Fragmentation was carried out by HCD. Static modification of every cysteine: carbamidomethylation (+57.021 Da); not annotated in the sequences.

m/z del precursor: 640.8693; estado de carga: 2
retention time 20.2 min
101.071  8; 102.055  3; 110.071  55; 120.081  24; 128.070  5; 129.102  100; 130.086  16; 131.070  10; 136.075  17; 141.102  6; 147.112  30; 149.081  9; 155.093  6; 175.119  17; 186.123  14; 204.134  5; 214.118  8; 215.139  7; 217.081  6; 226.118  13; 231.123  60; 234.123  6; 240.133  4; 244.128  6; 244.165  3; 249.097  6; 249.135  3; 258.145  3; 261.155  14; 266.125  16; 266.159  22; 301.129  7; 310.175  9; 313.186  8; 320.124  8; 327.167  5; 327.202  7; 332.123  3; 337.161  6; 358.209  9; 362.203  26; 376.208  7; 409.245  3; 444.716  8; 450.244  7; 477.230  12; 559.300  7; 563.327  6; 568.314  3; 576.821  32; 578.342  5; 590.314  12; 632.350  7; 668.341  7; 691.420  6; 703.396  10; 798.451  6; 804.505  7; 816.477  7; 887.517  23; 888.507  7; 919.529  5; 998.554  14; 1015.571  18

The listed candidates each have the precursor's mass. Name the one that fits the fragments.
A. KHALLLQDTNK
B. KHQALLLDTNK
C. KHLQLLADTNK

KHQALLLDTNK, candidate B. Count the b and y ions that match: 9 for A, 15 for B and 9 for C.

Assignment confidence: 99%
Fragment annotation:
- Imm-Q, 101.07
- Imm-H, 110.07
- y(1)-H2O+, 129.10
- y(1)-NH3+, 130.09
- y(1)+, 147.11
- int DT, 217.08
- y(2)-NH3+, 244.13
- b(2)-NH3+, 249.14
- y(2)+, 261.16
- int HQ, 266.13
- b(2)+, 266.16
- int QAL, 313.19
- int HQA, 337.16
- y(3)+, 362.20
- b(3)-H2O+, 376.21
- int HQAL, 450.24
- y(4)+, 477.23
- b(10)-NH3++, 559.30
- y(10)-NH3++, 568.31
- y(10)++, 576.82
- b(5)+, 578.34
- y(5)+, 590.31
- parent-NH3++, 632.35
- b(6)+, 691.42
- y(6)+, 703.40
- b(7)+, 804.51
- y(7)+, 816.48
- y(8)+, 887.52
- b(8)+, 919.53
- y(9)-NH3+, 998.55
- y(9)+, 1015.57